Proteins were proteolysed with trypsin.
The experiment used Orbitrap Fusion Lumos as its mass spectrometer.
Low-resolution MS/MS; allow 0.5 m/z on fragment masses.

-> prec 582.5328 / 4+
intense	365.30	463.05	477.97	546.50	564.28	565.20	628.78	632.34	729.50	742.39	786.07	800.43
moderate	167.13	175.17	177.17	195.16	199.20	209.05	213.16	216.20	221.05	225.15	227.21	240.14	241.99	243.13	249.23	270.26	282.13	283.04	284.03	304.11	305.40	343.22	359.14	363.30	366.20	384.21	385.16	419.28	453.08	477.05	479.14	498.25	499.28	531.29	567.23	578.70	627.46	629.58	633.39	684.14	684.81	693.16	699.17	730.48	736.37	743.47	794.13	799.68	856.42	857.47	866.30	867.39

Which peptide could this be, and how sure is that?
- RINNEDNSQFKDHPTLNER (0.99)

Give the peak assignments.
175.17  y1
304.11  y2
531.29  y4
632.34  y5
729.50  y6
365.30  y6^2
628.78  y10^2
693.16  y11^2
736.37  y12^2
270.26  b2
384.21  b3
498.25  b4
742.39  b6
856.42  b7
633.39  y5 13C
730.48  y6 13C

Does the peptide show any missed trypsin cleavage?
2: after R1 and K11.

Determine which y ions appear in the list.
y1, y2, y4, y5, y6, y10, y11 and y12.

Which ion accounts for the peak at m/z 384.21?
Ion b3 is the peak at m/z 384.21: the first 3 residues (RIN), charge 1+.

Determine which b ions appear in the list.
b2, b3, b4, b6 and b7.